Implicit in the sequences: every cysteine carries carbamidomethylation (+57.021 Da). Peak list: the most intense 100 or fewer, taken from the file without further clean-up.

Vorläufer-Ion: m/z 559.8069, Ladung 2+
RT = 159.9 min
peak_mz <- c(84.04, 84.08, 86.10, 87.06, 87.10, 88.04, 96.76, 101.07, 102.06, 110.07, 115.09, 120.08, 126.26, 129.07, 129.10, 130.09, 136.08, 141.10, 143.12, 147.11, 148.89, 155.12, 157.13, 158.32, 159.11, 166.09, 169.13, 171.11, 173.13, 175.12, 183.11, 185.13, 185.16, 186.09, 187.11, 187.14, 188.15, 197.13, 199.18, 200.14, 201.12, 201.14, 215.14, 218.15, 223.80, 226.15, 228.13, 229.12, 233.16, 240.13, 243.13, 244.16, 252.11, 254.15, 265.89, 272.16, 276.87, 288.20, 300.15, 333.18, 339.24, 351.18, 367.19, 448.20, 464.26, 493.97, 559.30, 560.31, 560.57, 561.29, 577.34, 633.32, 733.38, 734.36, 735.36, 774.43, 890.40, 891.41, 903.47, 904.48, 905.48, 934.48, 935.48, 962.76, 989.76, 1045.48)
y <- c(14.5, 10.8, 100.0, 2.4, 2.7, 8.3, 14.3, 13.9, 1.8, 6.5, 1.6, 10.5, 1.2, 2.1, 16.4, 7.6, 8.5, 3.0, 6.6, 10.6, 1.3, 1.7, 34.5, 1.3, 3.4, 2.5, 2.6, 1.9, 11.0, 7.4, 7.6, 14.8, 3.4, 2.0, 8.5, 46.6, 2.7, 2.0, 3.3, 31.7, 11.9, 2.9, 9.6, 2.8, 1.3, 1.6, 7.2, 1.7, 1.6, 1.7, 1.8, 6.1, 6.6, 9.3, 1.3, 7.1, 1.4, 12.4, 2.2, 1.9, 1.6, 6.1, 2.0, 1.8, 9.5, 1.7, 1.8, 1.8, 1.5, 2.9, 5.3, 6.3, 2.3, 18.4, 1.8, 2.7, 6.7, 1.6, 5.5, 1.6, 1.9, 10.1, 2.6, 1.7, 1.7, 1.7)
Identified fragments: {"175.12": "y1", "288.20": "y2", "633.32": "y5", "734.36": "y6", "934.48": "y8", "185.13": "b2", "272.16": "b3", "254.15": "b3-H2O", "157.13": "a2", "244.16": "a3", "84.04": "imm. E-H2O", "86.10": "imm. L/I", "88.04": "imm. D", "102.06": "imm. E", "87.10": "imm. L/I iso1", "935.48": "y8 iso1"}
Match: ALSLTTEDLR
P(correct): 98%
Calculated mass: 1117.5979 Da
Matched intensity: 41%
Bonds covered: 6 of 9
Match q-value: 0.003
Neutral mass: 1117.599 Da
Order not shown by the fragments: A1-L2, T6-D8

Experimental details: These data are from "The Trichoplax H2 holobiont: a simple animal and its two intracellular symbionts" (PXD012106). Origin (species): Trichoplax sp. H2. Experimental condition: material: whole animals. Digestion was done with trypsin. Tandem mass spectra were obtained on Q Exactive by means of HCD fragmentation.